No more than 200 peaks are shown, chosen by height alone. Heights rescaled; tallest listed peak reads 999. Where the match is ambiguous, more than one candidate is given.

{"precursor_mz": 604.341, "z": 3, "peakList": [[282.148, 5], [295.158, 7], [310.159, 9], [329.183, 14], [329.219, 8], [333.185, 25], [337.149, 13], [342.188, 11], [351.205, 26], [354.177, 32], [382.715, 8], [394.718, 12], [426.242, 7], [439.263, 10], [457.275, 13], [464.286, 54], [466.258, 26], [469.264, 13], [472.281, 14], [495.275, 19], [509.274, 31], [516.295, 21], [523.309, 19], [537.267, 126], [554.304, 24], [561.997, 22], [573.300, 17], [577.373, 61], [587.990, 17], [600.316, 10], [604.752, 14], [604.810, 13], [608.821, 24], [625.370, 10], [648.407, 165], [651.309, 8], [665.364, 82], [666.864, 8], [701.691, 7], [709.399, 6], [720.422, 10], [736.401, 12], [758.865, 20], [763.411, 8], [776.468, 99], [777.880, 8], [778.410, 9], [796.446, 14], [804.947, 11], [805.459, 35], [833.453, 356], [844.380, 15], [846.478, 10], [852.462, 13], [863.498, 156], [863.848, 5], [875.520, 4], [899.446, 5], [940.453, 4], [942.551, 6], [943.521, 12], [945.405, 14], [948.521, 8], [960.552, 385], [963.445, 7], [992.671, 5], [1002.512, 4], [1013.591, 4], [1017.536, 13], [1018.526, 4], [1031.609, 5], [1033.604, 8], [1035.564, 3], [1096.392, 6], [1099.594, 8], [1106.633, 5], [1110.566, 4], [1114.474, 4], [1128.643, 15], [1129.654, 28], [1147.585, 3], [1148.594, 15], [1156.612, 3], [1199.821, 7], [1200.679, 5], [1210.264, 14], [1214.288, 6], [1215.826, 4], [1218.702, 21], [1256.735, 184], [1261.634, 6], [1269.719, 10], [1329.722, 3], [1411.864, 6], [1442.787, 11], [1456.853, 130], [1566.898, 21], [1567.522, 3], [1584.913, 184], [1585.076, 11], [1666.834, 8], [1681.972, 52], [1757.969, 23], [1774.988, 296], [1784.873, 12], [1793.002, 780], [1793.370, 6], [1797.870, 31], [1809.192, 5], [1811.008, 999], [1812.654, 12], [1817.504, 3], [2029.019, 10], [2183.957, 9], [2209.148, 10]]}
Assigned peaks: y3+ (351.205), y4+ (464.286), y5+ (577.373), y6+ (648.407), y7+ (776.468), y8+ (863.498), y9+ (960.552), y10++ (516.295), y11+ (1128.643), y12+ (1256.735), y13+ (1456.853), y14+ (1584.913), y15+ (1681.972), b5++ (342.188), b7++ (426.242), b8+ (948.521), y8-NH3+ (846.478), y9-H2O+ (942.551), y9-NH3+ (943.521), y10-H2O+ (1013.591), y13-NH3++ (720.422), y14-H2O+ (1566.898), b3-H2O+ (337.149), b4-H2O+ (537.267), b5-H2O+ (665.364), b5-H2O++ (333.185), b7-H2O+ (833.453), b9-H2O+ (1017.536), b9-NH3+ (1018.526), b9-H2O++ (509.274), b10-H2O++ (573.300), b11-H2O++ (608.821), b12-H2O+ (1329.722), b13-H2O+ (1442.787), precursor+ (1811.008), QK[Lactyl] internal (329.183), K[Lactyl]K internal (329.219), QK[Lactyl]K internal (457.275)
Plausible peptides: {"EPQK[Lactyl]KPAPSQALLFGK": "85%"}
Formula: C83H135N21O24; Calculated mass: 1809.9989 Da; Share of listed intensity explained: 64%; Backbone bonds with an ion: 13 of 15; Precursor neutral mass: 1810.001 Da; Order not fixed by the main ion series: F14-K16

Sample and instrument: The specimen is from Mus musculus. Sample details: material: kidney. Proteolysis: trypsin. Instrument of acquisition: timsTOF Pro. Processing: isotope clusters collapsed and converted to charge 1; other peaks left as measured.